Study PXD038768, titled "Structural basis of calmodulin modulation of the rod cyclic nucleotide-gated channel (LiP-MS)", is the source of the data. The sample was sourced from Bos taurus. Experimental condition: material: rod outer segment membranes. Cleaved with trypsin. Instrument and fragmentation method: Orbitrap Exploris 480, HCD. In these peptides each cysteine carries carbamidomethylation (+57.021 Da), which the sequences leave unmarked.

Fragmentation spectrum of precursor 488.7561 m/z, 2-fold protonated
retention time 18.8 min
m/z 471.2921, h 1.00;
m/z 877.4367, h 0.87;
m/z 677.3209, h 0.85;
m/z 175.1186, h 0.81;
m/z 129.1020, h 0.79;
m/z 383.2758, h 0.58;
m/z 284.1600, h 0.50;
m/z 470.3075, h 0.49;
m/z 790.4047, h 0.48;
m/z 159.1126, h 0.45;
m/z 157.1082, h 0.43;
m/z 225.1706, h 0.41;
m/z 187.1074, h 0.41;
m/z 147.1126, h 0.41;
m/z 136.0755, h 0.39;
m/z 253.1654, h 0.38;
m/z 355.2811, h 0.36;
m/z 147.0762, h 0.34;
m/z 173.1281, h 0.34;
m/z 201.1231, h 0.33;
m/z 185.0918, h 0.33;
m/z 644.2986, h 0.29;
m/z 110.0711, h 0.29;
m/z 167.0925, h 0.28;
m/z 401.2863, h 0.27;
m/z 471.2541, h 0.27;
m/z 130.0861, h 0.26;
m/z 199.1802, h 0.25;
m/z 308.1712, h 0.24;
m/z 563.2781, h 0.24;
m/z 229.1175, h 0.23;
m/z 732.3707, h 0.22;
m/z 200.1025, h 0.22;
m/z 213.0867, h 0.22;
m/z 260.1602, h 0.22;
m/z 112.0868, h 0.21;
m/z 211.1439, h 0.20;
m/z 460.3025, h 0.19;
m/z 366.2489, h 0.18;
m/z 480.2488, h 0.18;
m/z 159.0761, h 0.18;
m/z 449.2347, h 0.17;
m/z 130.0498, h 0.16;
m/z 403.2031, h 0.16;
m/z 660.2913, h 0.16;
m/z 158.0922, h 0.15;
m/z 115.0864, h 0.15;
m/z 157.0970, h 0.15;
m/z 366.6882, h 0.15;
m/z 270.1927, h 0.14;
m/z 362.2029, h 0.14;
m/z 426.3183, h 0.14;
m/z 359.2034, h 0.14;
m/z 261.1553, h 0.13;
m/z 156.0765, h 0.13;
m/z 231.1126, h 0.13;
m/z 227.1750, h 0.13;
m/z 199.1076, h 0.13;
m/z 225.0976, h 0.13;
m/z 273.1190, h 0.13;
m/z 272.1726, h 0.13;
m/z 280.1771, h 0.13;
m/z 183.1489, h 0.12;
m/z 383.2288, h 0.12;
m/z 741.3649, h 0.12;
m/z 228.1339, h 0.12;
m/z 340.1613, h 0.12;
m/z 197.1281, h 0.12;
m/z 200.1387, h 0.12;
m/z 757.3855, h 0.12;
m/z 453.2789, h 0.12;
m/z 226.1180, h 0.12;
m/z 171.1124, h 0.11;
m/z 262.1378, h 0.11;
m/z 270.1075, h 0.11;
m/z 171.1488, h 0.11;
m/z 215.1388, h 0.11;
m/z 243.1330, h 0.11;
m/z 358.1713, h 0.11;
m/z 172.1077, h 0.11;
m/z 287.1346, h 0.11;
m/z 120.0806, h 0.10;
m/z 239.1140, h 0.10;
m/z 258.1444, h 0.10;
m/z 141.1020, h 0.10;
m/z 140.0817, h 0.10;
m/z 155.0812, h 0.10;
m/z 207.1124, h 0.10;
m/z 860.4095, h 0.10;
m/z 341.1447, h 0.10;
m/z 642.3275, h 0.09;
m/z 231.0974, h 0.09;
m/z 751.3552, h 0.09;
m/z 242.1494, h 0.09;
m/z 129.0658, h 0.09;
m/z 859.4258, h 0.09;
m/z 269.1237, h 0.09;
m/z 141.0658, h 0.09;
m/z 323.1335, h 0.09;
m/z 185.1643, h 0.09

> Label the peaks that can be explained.
877.4367 → y8+
677.3209 → y6+
129.1020 → y1-H2O+
790.4047 → y7+
159.1126 → a2+
187.1074 → b2+
147.1126 → y1+
130.0861 → y1-NH3+
563.2781 → y5+
449.2347 → y4+
660.2913 → y6-NH3+
362.2029 → y3+
261.1553 → y2+
860.4095 → y8-NH3+
859.4258 → y8-H2O+

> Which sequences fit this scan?
VSINNSTNK
Assignment confidence: very strong

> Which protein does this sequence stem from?
Arrestin-C (ARR3, Q9N0H5), residues 215 to 223.

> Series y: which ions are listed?
y1, y2, y3, y4, y5, y6, y7 and y8.